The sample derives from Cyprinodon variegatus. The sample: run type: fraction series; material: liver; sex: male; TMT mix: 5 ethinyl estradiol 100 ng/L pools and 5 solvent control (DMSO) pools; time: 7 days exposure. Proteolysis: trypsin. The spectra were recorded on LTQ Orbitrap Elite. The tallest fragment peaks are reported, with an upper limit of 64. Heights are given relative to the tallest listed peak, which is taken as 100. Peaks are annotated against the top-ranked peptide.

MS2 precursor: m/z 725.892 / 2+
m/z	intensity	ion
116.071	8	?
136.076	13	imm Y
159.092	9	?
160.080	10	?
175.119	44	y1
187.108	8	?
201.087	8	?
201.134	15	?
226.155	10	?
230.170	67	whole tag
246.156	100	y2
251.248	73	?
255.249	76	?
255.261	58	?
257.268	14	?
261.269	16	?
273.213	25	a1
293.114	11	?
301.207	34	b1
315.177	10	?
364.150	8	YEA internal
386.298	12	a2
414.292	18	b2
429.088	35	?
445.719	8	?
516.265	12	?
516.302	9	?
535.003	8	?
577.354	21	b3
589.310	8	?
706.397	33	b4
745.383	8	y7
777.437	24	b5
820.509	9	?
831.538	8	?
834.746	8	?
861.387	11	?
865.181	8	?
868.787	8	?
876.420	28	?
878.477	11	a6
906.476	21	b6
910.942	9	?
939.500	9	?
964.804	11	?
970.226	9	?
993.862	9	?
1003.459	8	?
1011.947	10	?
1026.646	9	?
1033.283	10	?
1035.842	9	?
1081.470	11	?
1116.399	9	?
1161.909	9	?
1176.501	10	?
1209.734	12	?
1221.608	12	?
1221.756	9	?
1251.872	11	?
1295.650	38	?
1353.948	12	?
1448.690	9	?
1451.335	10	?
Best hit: (+229.16)-ALYEAELADAR
Probability: 99%
Other contenders: none in contention
Mods: a TMT 6/10/11-plex tag on the N-terminus
Share of listed intensity explained: 37%
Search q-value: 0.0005
Observed mass: 1449.769 Da
Residues the ladder does not order: L7-D9